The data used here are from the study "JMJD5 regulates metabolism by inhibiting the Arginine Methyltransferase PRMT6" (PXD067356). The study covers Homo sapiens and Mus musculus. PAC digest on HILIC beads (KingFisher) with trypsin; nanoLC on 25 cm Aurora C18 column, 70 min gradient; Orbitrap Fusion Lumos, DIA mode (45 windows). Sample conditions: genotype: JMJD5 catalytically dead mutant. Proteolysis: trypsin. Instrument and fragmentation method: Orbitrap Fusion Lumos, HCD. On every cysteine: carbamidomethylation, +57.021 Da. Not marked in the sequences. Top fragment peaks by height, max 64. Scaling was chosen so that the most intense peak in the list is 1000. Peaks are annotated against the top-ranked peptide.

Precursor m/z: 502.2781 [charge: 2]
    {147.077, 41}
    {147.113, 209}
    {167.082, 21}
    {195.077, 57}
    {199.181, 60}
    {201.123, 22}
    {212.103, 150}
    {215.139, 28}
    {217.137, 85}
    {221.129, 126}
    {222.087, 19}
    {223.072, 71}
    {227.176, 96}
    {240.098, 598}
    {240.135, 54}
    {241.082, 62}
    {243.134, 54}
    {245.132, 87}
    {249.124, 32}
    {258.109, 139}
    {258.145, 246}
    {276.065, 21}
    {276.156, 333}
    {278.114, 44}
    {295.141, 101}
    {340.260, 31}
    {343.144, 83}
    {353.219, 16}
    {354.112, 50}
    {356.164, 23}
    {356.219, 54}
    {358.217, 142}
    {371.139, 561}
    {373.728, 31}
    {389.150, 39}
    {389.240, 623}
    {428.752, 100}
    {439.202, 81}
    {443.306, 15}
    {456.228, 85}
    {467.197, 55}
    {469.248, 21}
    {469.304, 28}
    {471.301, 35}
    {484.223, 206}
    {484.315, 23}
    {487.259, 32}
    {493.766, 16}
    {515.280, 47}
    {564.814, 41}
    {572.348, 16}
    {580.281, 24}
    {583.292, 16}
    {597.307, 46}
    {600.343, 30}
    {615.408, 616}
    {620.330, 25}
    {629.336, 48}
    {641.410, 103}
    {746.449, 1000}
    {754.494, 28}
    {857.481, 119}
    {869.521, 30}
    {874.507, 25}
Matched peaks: 147.113 is y1, 199.181 is int LL-CO, 215.139 is int LE-CO, 217.137 is int ML-CO, 227.176 is int LL, 240.098 is b2-H2O, 241.082 is b2-NH3, 243.134 is int LE, 245.132 is int ML, 258.109 is b2, 258.145 is y2-H2O, 276.156 is y2, 340.260 is int LLL, 356.219 is int LLE, 358.217 is int MLL, 371.139 is b3-H2O, 373.728 is y6(2+), 389.150 is b3, 389.240 is y3, 428.752 is y7-H2O(2+), 469.304 is int LLLE, 471.301 is int MLLL, 484.223 is b4-H2O, 484.315 is y4-H2O, 493.766 is p-NH3(2+), 597.307 is b5-H2O, 615.408 is y5, 746.449 is y6, 857.481 is y7-NH3, 874.507 is y7
Candidates, best first:
1) EQMLLLEK, high
Mods: none; Mass error: -0.3 ppm; Share of listed intensity explained: 78%; Bonds covered: 6 of 7; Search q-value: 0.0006; Source protein: HAUS augmin-like complex subunit 4 (HAUS4, Q9H6D7); Order taken from the database: none